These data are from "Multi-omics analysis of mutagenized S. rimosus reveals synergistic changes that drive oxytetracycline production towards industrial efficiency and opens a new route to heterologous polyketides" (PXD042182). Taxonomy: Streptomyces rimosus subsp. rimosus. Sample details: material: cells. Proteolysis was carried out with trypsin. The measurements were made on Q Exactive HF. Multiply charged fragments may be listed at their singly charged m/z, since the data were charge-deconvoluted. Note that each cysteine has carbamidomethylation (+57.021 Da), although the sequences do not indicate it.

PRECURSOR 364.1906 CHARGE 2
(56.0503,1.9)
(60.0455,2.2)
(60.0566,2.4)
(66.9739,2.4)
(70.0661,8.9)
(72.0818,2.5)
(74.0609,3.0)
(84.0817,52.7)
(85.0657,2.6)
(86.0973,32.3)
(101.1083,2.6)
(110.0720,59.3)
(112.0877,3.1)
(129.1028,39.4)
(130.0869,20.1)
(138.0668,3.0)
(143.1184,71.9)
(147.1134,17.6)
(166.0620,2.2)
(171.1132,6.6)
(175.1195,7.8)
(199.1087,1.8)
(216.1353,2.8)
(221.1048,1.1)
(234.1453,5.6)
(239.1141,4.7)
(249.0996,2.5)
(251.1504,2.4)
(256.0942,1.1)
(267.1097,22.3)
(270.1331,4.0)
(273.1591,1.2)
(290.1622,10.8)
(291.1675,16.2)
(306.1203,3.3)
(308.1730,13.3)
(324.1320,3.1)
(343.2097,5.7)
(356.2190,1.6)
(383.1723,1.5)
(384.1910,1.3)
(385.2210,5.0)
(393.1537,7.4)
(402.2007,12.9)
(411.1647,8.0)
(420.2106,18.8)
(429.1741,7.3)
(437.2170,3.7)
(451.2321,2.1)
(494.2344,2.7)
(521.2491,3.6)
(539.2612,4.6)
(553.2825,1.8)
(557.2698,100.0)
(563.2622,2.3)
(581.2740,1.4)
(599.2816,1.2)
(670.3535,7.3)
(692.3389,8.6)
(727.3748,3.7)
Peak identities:
- y1 +K, 147.1134
- y2 +S, 234.1453
- y3 +G, 291.1675
- y4 +E, 420.2106
- y5 +H, 557.2698
- y6 +L, 670.3535
- b2 +GL, 171.1132
- b3 +H, 308.1730
- b4 +E, 437.2170
- b5 +G, 494.2344
- b6 +S, 581.2740
- y1-H2O, 129.1028
- y1-NH3, 130.0869
- y2-H2O, 216.1353
- y3-H2O, 273.1591
- y4-H2O, 402.2007
- y5-H2O, 539.2612
- y5-H2O^2, 270.1331
- b3-H2O, 290.1622
- b6-H2O, 563.2622
- a2, 143.1184
- prec, 727.3748
- internal HE-CO, 239.1141
- internal HE-H2O, 249.0996
- internal LH, 251.1504
- internal HE, 267.1097
- internal HEG-H2O, 306.1203
- internal HEG, 324.1320
- internal HEGS, 411.1647
- immonium S, 60.0455
- immonium K-NH3, 84.0817
- immonium L/I, 86.0973
- immonium K, 101.1083
- immonium H, 110.0720
Candidate peptides:
* GLHEGSK (very high, 99%)
Mods: none | Chemical formula: C30H50N10O11 | Precursor error: +0.8 ppm | Share of listed intensity explained: 86% | Cleavages seen: 6 of 6 | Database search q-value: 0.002 | From protein: Ketol-acid reductoisomerase (NADP(+)) (ilvC, A0ABY3YYL1) | Protein positions: 46-52 | Protein's organism: Streptomyces rimosus | Specificity: one end was not made by the enzyme